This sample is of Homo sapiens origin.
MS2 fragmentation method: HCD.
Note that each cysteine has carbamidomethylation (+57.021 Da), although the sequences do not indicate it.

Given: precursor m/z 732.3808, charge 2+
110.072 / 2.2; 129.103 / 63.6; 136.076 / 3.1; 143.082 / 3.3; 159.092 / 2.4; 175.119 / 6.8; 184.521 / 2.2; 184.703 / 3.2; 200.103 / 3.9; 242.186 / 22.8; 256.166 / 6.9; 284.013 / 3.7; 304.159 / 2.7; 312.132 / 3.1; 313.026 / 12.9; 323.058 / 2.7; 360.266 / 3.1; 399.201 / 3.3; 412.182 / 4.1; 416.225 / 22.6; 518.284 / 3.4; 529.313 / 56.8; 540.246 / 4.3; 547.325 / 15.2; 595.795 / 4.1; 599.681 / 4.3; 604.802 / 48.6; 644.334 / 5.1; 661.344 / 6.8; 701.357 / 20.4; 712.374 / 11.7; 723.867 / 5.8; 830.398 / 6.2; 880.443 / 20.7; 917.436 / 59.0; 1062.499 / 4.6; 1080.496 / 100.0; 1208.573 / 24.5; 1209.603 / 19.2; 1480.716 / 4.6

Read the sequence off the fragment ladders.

The neutral mass of the precursor (m/z 732.3808, 2+) is 1462.747 Da.

y fragments, read from the C-terminus, starting with one water and one proton (19.018):
y1 175.119: +156.101 = R
y 416.225: +241.106 = residues left unassigned
y 529.313: +113.088 = L/I
y 644.334: +115.021 = D
y 701.357: +57.023 = G
y 830.398: +129.041 = E
y 917.436: +87.038 = S
y 1080.496: +163.060 = Y
Gap from the last y ion to MH+: 383.26 = residues left unassigned

The b series is read from the N-terminus and starts from a proton (1.007):
b2 143.082: +142.075 = a mass that would fit A + A
b3 256.166: +113.084 = L/I
b5 547.325: +291.159 = a gap, perhaps K + Y

Between the cleavages of b 256.166 and y 1080.496, by the precursor mass: 128.10 = K

These steps get as far as [142.075 Da]LKYSEGDL[241.106 Da]R, leaving the gaps open. L stands for leucine or isoleucine, which have the same mass.

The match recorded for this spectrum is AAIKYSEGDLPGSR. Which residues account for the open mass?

AA accounts for the 142.075 gap (calc. 142.074).
PGS accounts for the 241.106 gap (calc. 241.106).
The peptide's calculated mass is 1462.742 Da.

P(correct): 99%
Interpreted peaks: 136.076 Y immonium, 143.082 b2, 175.119 y1, 242.186 IK internal, 256.166 b3, 399.201 y4-NH3, 416.225 y4, 529.313 y5, 547.325 b5, 595.795 y11-H2O²⁺, 604.802 y11²⁺, 644.334 y6, 661.344 y12²⁺, 701.357 y7, 723.867 precursor-NH3²⁺, 830.398 y8, 917.436 y9, 1062.499 y10-H2O, 1080.496 y10